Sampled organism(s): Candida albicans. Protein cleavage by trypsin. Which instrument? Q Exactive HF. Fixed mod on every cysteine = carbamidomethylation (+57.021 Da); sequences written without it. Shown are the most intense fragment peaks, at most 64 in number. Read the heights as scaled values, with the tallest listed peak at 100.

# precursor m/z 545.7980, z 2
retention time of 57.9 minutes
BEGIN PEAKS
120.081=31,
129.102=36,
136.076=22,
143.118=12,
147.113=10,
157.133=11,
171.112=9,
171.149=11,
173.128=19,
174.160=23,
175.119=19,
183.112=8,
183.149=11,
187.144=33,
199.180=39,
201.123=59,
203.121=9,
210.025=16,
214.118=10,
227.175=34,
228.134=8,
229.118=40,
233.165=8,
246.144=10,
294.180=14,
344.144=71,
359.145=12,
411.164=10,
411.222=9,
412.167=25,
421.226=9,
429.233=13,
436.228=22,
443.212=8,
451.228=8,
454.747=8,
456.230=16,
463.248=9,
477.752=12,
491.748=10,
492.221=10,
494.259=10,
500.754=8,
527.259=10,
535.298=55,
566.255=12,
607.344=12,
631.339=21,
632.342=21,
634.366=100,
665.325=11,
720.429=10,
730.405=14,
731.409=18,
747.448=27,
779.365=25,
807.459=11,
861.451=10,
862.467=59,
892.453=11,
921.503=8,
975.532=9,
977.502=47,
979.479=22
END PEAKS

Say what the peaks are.
634.366 (y(5)), 344.144 (b(3)), 201.123 (a(2)), 535.298 (y(4)), 977.502 (y(8)), 229.118 (b(2)), 120.081 (immonium F), 747.448 (y(6)), 436.228 (y(3)), 175.119 (y(1)), 443.212 (internal DDIV)

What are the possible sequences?
IDDIVVFNR, 99%